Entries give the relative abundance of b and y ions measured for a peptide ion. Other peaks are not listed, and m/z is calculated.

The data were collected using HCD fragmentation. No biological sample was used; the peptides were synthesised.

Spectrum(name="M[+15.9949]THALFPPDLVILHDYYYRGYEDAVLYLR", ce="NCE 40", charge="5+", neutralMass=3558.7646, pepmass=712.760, x=[175.12, 570.27, 717.34, 457.19, 564.35, 734.46, 425.25, 1048.50, 922.45, 979.97, 451.27, 386.15, 1161.58, 288.20, 1105.04, 699.33, 849.48, 978.53, 249.09, 840.92, 1211.12, 229.10, 759.39], y=[1.00, 0.71, 0.62, 0.51, 0.39, 0.39, 0.35, 0.34, 0.34, 0.30, 0.28, 0.25, 0.25, 0.20, 0.19, 0.16, 0.14, 0.08, 0.08, 0.07, 0.07, 0.07, 0.06], assignment=["y1", "b5", "b6", "b4", "y4", "y6", "y7++", "y16++", "y14++", "y15++", "y3", "b3", "y18++", "y2", "y17++", "y16+++", "y7", "y8", "b2", "y13++", "y19++", "b4++", "y12++"])

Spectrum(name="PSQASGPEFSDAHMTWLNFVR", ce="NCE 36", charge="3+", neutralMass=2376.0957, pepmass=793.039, x=[935.51, 1066.55, 175.12, 1203.61, 834.46, 1274.65, 185.09, 313.15, 953.95, 1476.71, 535.30, 648.38, 1623.77, 925.44, 384.19, 1389.67, 1032.98, 997.46, 812.39], y=[1.00, 0.93, 0.76, 0.74, 0.70, 0.46, 0.43, 0.41, 0.38, 0.36, 0.36, 0.33, 0.19, 0.16, 0.13, 0.13, 0.12, 0.12, 0.10], assignment=["y7", "y8", "y1", "y9", "y6", "y10", "b2", "b3", "y16++", "y12", "y4", "y5", "y13", "y15++", "b4", "y11", "y18++", "y17++", "y13++"])

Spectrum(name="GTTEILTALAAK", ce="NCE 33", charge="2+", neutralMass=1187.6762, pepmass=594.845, x=[687.44, 574.36, 800.52, 289.19, 473.31, 389.17, 218.15, 929.57, 402.27, 159.08, 147.11, 1030.61, 502.25, 260.12, 344.22, 400.77, 515.81, 615.33, 787.42, 716.38, 287.68], y=[1.00, 0.68, 0.57, 0.32, 0.25, 0.23, 0.22, 0.21, 0.21, 0.15, 0.13, 0.10, 0.07, 0.04, 0.01, 0.01, 0.01, 0.01, 0.01, 0.01, 0.01], assignment=["y7", "y6", "y8", "y3", "y5", "b4", "y2", "y9", "y4", "b2", "y1", "y10", "b5", "b3", "y7++", "y8++", "y10++", "b6", "b8", "b7", "y6++"])

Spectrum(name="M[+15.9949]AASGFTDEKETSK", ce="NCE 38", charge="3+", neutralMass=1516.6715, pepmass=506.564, x=[147.11, 937.45, 836.40, 464.24, 219.08, 592.33, 721.37, 335.19, 234.14, 469.23, 614.79, 571.27, 290.12, 542.76, 361.19, 1141.54, 418.70, 650.31, 296.67, 1084.52], y=[1.00, 0.74, 0.73, 0.65, 0.56, 0.52, 0.48, 0.44, 0.40, 0.37, 0.37, 0.30, 0.24, 0.21, 0.20, 0.14, 0.13, 0.09, 0.09, 0.06], assignment=["y1", "y8", "y7", "y4", "b2", "y5", "y6", "y3", "y2", "y8++", "y11++", "y10++", "b3", "y9++", "y6++", "y10", "y7++", "y12++", "y5++", "y9"])

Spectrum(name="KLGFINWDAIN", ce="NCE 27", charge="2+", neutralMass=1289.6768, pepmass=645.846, x=[133.06, 1045.55, 1158.63, 246.14, 523.28, 559.36, 974.51, 487.76, 446.28, 673.40, 859.48, 159.09, 242.19, 317.18, 618.29, 579.82, 432.21, 732.33, 430.24, 299.21, 1049.51, 337.21], y=[1.00, 0.75, 0.41, 0.27, 0.15, 0.12, 0.12, 0.11, 0.07, 0.06, 0.06, 0.03, 0.03, 0.02, 0.02, 0.02, 0.02, 0.01, 0.01, 0.01, 0.01, 0.01], assignment=["y1", "b9", "b10", "y2", "b9++", "b5", "b8", "b8++", "b4", "b6", "b7", "imm. W", "b2", "y3", "y5", "b10++", "y4", "y6", "b7++", "b3", "y9", "b6++"])